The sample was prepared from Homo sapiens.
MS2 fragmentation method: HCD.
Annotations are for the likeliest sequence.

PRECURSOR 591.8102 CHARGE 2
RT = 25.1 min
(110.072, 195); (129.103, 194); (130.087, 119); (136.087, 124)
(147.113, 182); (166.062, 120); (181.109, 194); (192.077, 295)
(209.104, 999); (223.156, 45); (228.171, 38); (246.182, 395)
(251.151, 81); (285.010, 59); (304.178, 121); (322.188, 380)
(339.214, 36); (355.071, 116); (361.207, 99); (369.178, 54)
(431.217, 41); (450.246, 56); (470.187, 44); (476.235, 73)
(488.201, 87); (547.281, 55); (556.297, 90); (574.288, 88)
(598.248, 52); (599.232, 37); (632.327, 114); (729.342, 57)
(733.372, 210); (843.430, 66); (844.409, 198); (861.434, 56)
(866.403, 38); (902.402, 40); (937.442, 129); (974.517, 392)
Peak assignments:
110.072  Imm-H
129.103  y1-18
130.087  y1-17
147.113  y1
181.109  a2
209.104  b2
223.156  int(HL-28)
228.171  y2-18
246.182  y2
251.151  int(HL)
304.178  b3-18
322.188  b3
361.207  y3
431.217  y8(2+)
450.246  b4
476.235  y4
547.281  y10-18(2+)
556.297  y10(2+)
632.327  y6
733.372  y7
843.430  y8-18
844.409  y8-17
861.434  y8
937.442  b9
974.517  y9
Possible peptides: {"AHLQTGVDDVK": "99%"}
Mods: none | Elemental formula: C50H83N15O18 | Calculated monoisotopic mass: 1181.6041 Da | Precursor error: +1.5 ppm | Intensity explained: 78% | Bonds covered: 9 of 10 | Protein: Phenylethanolamine N-methyltransferase (PNMT, P11086) | Location: 260-270 | Species: Homo sapiens | Measured neutral mass: 1181.606 Da | Order not fixed by the main ion series: G6-V7